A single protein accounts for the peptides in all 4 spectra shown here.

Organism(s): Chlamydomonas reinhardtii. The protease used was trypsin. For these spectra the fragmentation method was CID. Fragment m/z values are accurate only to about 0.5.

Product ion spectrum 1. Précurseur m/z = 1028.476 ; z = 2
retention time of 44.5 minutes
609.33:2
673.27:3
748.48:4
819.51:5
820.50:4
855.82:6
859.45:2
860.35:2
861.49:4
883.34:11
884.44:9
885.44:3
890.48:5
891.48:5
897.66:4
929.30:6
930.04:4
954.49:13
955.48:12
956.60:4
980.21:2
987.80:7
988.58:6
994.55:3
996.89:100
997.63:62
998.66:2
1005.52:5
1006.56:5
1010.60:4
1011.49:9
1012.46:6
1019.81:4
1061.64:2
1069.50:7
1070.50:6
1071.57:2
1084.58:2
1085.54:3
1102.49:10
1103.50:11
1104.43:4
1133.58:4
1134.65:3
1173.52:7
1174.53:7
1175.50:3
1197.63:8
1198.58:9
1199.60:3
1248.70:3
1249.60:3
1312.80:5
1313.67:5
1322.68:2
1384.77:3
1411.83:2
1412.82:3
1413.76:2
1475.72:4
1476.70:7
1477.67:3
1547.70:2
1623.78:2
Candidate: AQFSFYDKDAPIYTM(+15.99)SR
Confidence: 99%
Also possible: none found
Identified fragments:
609.33:2 = unassigned
673.27:3 = y5
748.48:4 = unassigned
819.51:5 = unassigned
820.50:4 = unassigned
855.82:6 = unassigned
859.45:2 = b7
860.35:2 = unassigned
861.49:4 = unassigned
883.34:11 = y7
884.44:9 = unassigned
885.44:3 = unassigned
890.48:5 = unassigned
891.48:5 = unassigned
897.66:4 = unassigned
929.30:6 = unassigned
930.04:4 = unassigned
954.49:13 = y8
955.48:12 = unassigned
956.60:4 = unassigned
980.21:2 = unassigned
987.80:7 = unassigned
988.58:6 = unassigned
994.55:3 = unassigned
996.89:100 = unassigned
997.63:62 = unassigned
998.66:2 = unassigned
1005.52:5 = unassigned
1006.56:5 = unassigned
1010.60:4 = unassigned
1011.49:9 = unassigned
1012.46:6 = unassigned
1019.81:4 = unassigned
1061.64:2 = unassigned
1069.50:7 = y9
1070.50:6 = unassigned
1071.57:2 = unassigned
1084.58:2 = unassigned
1085.54:3 = b9-NH3
1102.49:10 = b9
1103.50:11 = unassigned
1104.43:4 = unassigned
1133.58:4 = unassigned
1134.65:3 = unassigned
1173.52:7 = b10
1174.53:7 = unassigned
1175.50:3 = unassigned
1197.63:8 = y10
1198.58:9 = unassigned
1199.60:3 = unassigned
1248.70:3 = unassigned
1249.60:3 = unassigned
1312.80:5 = unassigned
1313.67:5 = unassigned
1322.68:2 = unassigned
1384.77:3 = unassigned
1411.83:2 = unassigned
1412.82:3 = unassigned
1413.76:2 = unassigned
1475.72:4 = y12
1476.70:7 = unassigned
1477.67:3 = unassigned
1547.70:2 = unassigned
1623.78:2 = unassigned

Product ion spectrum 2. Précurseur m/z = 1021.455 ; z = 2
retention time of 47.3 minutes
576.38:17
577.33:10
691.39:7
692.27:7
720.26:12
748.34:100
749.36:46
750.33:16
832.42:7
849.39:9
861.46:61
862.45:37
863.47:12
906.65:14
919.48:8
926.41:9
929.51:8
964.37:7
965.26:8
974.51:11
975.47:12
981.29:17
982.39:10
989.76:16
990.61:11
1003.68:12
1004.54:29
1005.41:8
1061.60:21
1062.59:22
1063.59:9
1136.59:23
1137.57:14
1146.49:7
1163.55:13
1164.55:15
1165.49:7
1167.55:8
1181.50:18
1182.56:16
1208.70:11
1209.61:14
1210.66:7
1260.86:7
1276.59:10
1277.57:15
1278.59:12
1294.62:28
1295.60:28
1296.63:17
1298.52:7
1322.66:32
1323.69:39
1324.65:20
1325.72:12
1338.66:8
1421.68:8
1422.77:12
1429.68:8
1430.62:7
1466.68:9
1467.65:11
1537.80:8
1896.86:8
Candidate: VMDC(+57.02)DVNM(+15.99)SIIGDGC(+57.02)VIK
Confidence: 99%
Also possible: none found
Identified fragments:
576.38:17 = y5
577.33:10 = unassigned
691.39:7 = y6
692.27:7 = unassigned
720.26:12 = b6
748.34:100 = y7
749.36:46 = y7 isotope
750.33:16 = unassigned
832.42:7 = unassigned
849.39:9 = unassigned
861.46:61 = y8
862.45:37 = y8 isotope
863.47:12 = unassigned
906.65:14 = y16 2+
919.48:8 = unassigned
926.41:9 = unassigned
929.51:8 = unassigned
964.37:7 = b8-NH3
965.26:8 = unassigned
974.51:11 = y9
975.47:12 = unassigned
981.29:17 = b8
982.39:10 = b8 isotope
989.76:16 = unassigned
990.61:11 = unassigned
1003.68:12 = unassigned
1004.54:29 = unassigned
1005.41:8 = unassigned
1061.60:21 = y10
1062.59:22 = unassigned
1063.59:9 = unassigned
1136.59:23 = unassigned
1137.57:14 = unassigned
1146.49:7 = unassigned
1163.55:13 = b10-H2O
1164.55:15 = b10-NH3
1165.49:7 = b10-NH3 isotope
1167.55:8 = unassigned
1181.50:18 = b10
1182.56:16 = b10 isotope
1208.70:11 = y11
1209.61:14 = unassigned
1210.66:7 = unassigned
1260.86:7 = unassigned
1276.59:10 = b11-H2O
1277.57:15 = b11-NH3
1278.59:12 = b11-NH3 isotope
1294.62:28 = b11
1295.60:28 = b11 isotope
1296.63:17 = unassigned
1298.52:7 = unassigned
1322.66:32 = y12
1323.69:39 = unassigned
1324.65:20 = unassigned
1325.72:12 = unassigned
1338.66:8 = unassigned
1421.68:8 = y13
1422.77:12 = unassigned
1429.68:8 = unassigned
1430.62:7 = unassigned
1466.68:9 = b13
1467.65:11 = unassigned
1537.80:8 = unassigned
1896.86:8 = unassigned

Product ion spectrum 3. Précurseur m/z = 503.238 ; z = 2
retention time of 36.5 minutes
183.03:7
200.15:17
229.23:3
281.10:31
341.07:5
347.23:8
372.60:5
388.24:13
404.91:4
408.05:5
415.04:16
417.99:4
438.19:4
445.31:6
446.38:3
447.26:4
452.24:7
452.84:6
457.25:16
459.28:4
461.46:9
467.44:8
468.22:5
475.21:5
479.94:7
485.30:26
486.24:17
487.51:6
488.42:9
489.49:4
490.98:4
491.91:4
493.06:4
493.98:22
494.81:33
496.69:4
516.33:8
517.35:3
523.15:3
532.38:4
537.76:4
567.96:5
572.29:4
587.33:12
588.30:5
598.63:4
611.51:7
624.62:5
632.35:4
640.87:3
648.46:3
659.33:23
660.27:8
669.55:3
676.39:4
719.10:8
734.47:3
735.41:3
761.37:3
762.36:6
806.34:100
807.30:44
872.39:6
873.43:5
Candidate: AQFSFYDK
Confidence: 95%
Also possible: none found
Identified fragments:
183.03:7 = b2-NH3
200.15:17 = b2
229.23:3 = unassigned
281.10:31 = unassigned
341.07:5 = unassigned
347.23:8 = b3
372.60:5 = unassigned
388.24:13 = unassigned
404.91:4 = unassigned
408.05:5 = unassigned
415.04:16 = unassigned
417.99:4 = unassigned
438.19:4 = unassigned
445.31:6 = unassigned
446.38:3 = unassigned
447.26:4 = unassigned
452.24:7 = unassigned
452.84:6 = unassigned
457.25:16 = unassigned
459.28:4 = unassigned
461.46:9 = unassigned
467.44:8 = unassigned
468.22:5 = unassigned
475.21:5 = unassigned
479.94:7 = unassigned
485.30:26 = unassigned
486.24:17 = unassigned
487.51:6 = unassigned
488.42:9 = unassigned
489.49:4 = unassigned
490.98:4 = unassigned
491.91:4 = unassigned
493.06:4 = unassigned
493.98:22 = unassigned
494.81:33 = unassigned
496.69:4 = unassigned
516.33:8 = unassigned
517.35:3 = unassigned
523.15:3 = unassigned
532.38:4 = unassigned
537.76:4 = unassigned
567.96:5 = unassigned
572.29:4 = y4
587.33:12 = unassigned
588.30:5 = unassigned
598.63:4 = unassigned
611.51:7 = unassigned
624.62:5 = unassigned
632.35:4 = unassigned
640.87:3 = unassigned
648.46:3 = unassigned
659.33:23 = y5
660.27:8 = y5 isotope
669.55:3 = unassigned
676.39:4 = unassigned
719.10:8 = unassigned
734.47:3 = unassigned
735.41:3 = unassigned
761.37:3 = unassigned
762.36:6 = unassigned
806.34:100 = y6
807.30:44 = y6 isotope
872.39:6 = unassigned
873.43:5 = unassigned

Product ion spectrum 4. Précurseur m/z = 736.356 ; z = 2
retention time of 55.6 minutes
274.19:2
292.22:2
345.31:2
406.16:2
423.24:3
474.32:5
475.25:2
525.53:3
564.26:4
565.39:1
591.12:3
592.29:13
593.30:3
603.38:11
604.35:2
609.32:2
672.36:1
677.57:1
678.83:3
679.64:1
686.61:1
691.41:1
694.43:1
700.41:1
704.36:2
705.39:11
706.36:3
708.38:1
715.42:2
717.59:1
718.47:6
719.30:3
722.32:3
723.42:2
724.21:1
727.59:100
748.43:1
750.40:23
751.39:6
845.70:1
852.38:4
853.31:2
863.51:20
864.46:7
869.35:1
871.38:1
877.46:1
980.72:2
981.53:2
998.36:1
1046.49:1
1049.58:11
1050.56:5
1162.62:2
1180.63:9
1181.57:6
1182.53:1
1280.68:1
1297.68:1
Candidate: QYMWLFEEAVR
Confidence: 99%
Also possible: none found
Identified fragments:
274.19:2 = unassigned
292.22:2 = unassigned
345.31:2 = y3
406.16:2 = unassigned
423.24:3 = b3
474.32:5 = y4
475.25:2 = y4 isotope
525.53:3 = y8 2+
564.26:4 = unassigned
565.39:1 = unassigned
591.12:3 = unassigned
592.29:13 = b4-NH3
593.30:3 = b4-NH3 isotope
603.38:11 = y5
604.35:2 = y5 isotope
609.32:2 = unassigned
672.36:1 = unassigned
677.57:1 = unassigned
678.83:3 = unassigned
679.64:1 = unassigned
686.61:1 = unassigned
691.41:1 = unassigned
694.43:1 = unassigned
700.41:1 = unassigned
704.36:2 = unassigned
705.39:11 = b5-NH3
706.36:3 = b5-NH3 isotope
708.38:1 = unassigned
715.42:2 = unassigned
717.59:1 = unassigned
718.47:6 = unassigned
719.30:3 = unassigned
722.32:3 = b5
723.42:2 = b5 isotope
724.21:1 = unassigned
727.59:100 = precursor-H2O 2+
748.43:1 = unassigned
750.40:23 = y6
751.39:6 = y6 isotope
845.70:1 = unassigned
852.38:4 = b6-NH3
853.31:2 = b6-NH3 isotope
863.51:20 = y7
864.46:7 = y7 isotope
869.35:1 = unassigned
871.38:1 = unassigned
877.46:1 = unassigned
980.72:2 = unassigned
981.53:2 = unassigned
998.36:1 = unassigned
1046.49:1 = unassigned
1049.58:11 = y8
1050.56:5 = y8 isotope
1162.62:2 = unassigned
1180.63:9 = y9
1181.57:6 = unassigned
1182.53:1 = unassigned
1280.68:1 = unassigned
1297.68:1 = unassigned

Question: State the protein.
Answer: Glucose-1-phosphate adenylyltransferase (STA6, Q9LLL6).

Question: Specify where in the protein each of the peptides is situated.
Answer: QYMWLFEEAVR (187-197), AQFSFYDK (364-371), AQFSFYDKDAPIYTMSR (364-380), VMDCDVNMSIIGDGCVIK (387-404).

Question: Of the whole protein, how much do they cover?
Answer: The sequence coverage is 46 of 514 residues, equal to 9%.